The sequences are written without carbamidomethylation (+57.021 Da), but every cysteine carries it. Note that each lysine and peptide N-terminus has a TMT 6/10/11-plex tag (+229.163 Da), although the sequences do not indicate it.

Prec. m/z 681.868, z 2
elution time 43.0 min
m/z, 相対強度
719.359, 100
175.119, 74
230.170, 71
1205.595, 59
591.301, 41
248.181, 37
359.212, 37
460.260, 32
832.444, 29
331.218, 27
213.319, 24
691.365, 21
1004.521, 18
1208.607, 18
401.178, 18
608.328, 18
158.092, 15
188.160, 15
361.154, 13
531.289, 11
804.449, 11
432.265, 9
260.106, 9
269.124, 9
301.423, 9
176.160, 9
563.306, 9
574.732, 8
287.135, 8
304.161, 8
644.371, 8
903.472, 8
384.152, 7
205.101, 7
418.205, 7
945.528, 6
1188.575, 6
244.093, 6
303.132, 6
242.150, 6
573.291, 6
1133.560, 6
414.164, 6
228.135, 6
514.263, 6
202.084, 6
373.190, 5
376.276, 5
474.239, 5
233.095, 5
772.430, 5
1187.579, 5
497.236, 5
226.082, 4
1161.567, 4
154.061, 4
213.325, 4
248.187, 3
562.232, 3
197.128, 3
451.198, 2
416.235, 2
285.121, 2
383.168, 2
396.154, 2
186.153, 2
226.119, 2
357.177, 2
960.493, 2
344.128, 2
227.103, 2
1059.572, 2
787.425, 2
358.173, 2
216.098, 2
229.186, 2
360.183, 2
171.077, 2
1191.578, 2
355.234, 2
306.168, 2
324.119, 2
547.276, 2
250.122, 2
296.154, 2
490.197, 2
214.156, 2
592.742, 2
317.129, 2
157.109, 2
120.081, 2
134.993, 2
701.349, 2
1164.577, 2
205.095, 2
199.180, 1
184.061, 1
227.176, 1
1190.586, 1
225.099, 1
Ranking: {"ETMQILNER": 0.99}
Molecular formula: C54[13C]4H100N15[15N]O19S | Theoretical neutral mass: 1361.7176 Da | Explained intensity: 67% | Measured neutral mass: 1361.721 Da | Residues whose order the peaks leave open: none
Fragment assignments: 719.359: b4, 175.119: y1, 230.170: tag ion, 591.301: b3, 359.212: b1, 460.260: b2, 832.444: b5, 331.218: a1, 691.365: a4, 1004.521: y8, 401.178: y3-NH3, 158.092: y1-NH3, 361.154: int. TMQ, 531.289: y4, 804.449: a5, 432.265: a2, 260.106: int. MQ, 563.306: a3, 287.135: y2-NH3, 304.161: y2, 644.371: y5, 903.472: y7, 205.101: int. TM-CO, 418.205: y3, 945.528: b6, 244.093: int. NE, 242.150: int. QI, 573.291: b3-H2O, 228.135: int. LN, 514.263: y4-NH3, 373.190: int. MQI, 474.239: int. TMQI, 233.095: int. TM, 772.430: y6, 226.082: int. NE-H2O, 357.177: int. LNE, 1059.572: b7, 216.098: int. NE-CO, 355.234: int. QIL, 214.156: int. QI-CO, 157.109: y1-H2O, 701.349: b4-H2O, 199.180: int. IL-CO, 227.176: int. IL

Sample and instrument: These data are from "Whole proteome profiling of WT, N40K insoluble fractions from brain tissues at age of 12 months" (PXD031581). In terms of species, the sample is from Mus musculus. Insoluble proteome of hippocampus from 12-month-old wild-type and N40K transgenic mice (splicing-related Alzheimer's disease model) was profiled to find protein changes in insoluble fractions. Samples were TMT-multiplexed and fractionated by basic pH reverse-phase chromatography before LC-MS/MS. Peptides were produced with trypsin as the protease. Instrument and fragmentation method: Q Exactive HF, HCD.